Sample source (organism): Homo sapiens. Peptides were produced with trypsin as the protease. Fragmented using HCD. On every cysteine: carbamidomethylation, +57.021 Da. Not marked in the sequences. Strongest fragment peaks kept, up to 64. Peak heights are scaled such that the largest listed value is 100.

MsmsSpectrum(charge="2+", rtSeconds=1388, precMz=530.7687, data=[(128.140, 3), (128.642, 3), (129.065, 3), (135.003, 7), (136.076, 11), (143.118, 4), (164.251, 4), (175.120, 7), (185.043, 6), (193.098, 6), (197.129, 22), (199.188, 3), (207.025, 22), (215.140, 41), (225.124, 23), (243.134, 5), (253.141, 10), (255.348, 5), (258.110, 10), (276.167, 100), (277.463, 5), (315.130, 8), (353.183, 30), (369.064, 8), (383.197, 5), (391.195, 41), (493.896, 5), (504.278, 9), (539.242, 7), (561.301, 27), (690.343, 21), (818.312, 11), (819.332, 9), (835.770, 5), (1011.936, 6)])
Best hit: EIQEGLN[Deamidated]TR - high, 99%
PTMs: deamidation on N7; Elemental formula: C43H73N13O18; Calculated monoisotopic mass: 1059.5197 Da; Precursor mass error: +3.0 ppm; Taxon: Homo sapiens; Neutral mass: 1059.523 Da
Interpreted peaks:
175.12 y1
215.14 a2
225.12 b2-H2O
243.13 b2
258.11 internal QE
276.17 y2
315.13 internal QEG
353.18 b3-H2O
391.20 y3
504.28 y4
539.24 b5-H2O
561.30 y5
690.34 y6